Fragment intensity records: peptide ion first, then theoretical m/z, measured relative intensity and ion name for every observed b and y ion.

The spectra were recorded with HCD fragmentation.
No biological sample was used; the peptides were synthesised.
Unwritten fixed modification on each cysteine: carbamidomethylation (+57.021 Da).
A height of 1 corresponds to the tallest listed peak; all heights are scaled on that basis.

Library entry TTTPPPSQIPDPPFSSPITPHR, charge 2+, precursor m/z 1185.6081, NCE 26
-----
175.119 ... 0.026 "y1"
409.231 ... 0.047 "y3"
510.278 ... 0.034 "y4"
720.415 ... 0.032 "y6"
810.399 ... 0.057 "b8"
923.483 ... 0.132 "b9"
936.984 ... 0.030 "y17^2"
985.510 ... 0.060 "y18^2"
1034.036 ... 1.000 "y19^2"
1084.560 ... 0.063 "y20^2"
1135.563 ... 0.126 "b11"
1235.653 ... 0.546 "y11"
1447.733 ... 0.201 "y13"
1560.817 ... 0.041 "y14"
1872.960 ... 0.026 "y17"
-----

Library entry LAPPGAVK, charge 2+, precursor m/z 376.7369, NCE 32
-----
147.113 ... 0.174 "y1"
185.128 ... 0.234 "b2"
236.150 ... 0.102 "y5^2"
246.181 ... 0.034 "y2"
284.676 ... 1.000 "y6^2"
317.218 ... 0.018 "y3"
320.195 ... 0.037 "y7^2"
374.240 ... 0.059 "y4"
471.293 ... 0.678 "y5"
568.345 ... 0.974 "y6"
606.361 ... 0.021 "b7"
639.382 ... 0.062 "y7"
-----

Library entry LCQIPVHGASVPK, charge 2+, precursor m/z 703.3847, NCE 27
-----
147.113 ... 0.018 "y1"
244.166 ... 0.394 "y2"
274.122 ... 0.227 "b2"
343.234 ... 0.016 "y3"
402.181 ... 0.595 "b3"
430.266 ... 0.014 "y4"
446.256 ... 0.029 "y9^2"
501.303 ... 0.008 "y5"
502.798 ... 0.012 "y10^2"
515.265 ... 0.217 "b4"
532.271 ... 0.006 "b10^2"
558.325 ... 0.115 "y6"
566.827 ... 0.052 "y11^2"
581.805 ... 0.004 "b11^2"
612.317 ... 0.009 "b5"
630.332 ... 0.079 "b12^2"
646.843 ... 0.134 "y12^2"
695.383 ... 0.089 "y7"
711.386 ... 0.017 "b6"
794.452 ... 0.019 "y8"
848.445 ... 0.034 "b7"
891.505 ... 1.000 "y9"
905.466 ... 0.007 "b8"
976.503 ... 0.018 "b9"
1004.589 ... 0.116 "y10"
1063.535 ... 0.025 "b10"
1132.647 ... 0.115 "y11"
1162.604 ... 0.182 "b11"
1292.678 ... 0.004 "y12"
-----

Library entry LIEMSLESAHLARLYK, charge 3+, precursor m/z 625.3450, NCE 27
-----
147.113 ... 0.136 "y1"
227.175 ... 0.166 "b2"
310.176 ... 0.014 "y2"
356.218 ... 0.064 "b3"
423.260 ... 0.012 "y3"
529.809 ... 0.029 "y9^2"
594.330 ... 0.044 "y10^2"
650.872 ... 0.041 "y11^2"
694.388 ... 0.194 "y12^2"
759.909 ... 0.255 "y13^2"
816.417 ... 0.019 "b7"
824.430 ... 1.000 "y14^2"
864.461 ... 0.019 "b15^2"
880.972 ... 0.143 "y15^2"
900.541 ... 0.023 "y7"
1058.611 ... 0.013 "y9"
-----

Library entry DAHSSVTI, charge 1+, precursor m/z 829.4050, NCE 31
-----
324.130 ... 1.000 "b3"
411.162 ... 0.628 "b4"
498.194 ... 0.460 "b5"
597.263 ... 0.333 "b6"
643.341 ... 0.240 "y6"
698.310 ... 0.159 "b7"
-----

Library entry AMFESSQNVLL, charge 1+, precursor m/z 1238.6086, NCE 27
-----
203.085 ... 0.035 "b2"
245.186 ... 0.019 "y2"
350.153 ... 0.074 "b3"
479.196 ... 0.101 "b4"
566.228 ... 0.097 "b5"
586.356 ... 0.031 "y5"
653.260 ... 0.062 "b6"
781.319 ... 0.141 "b7"
895.361 ... 0.374 "b8"
994.430 ... 1.000 "b9"
1107.514 ... 0.161 "b10"
-----

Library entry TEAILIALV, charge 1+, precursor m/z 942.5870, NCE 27
-----
231.098 ... 0.037 "b2"
231.170 ... 0.031 "y2"
302.135 ... 0.195 "b3"
302.207 ... 0.021 "y3"
415.219 ... 0.479 "b4"
415.292 ... 0.032 "y4"
528.303 ... 0.828 "b5"
528.376 ... 0.048 "y5"
641.387 ... 0.470 "b6"
712.424 ... 1.000 "b7"
825.508 ... 0.281 "b8"
-----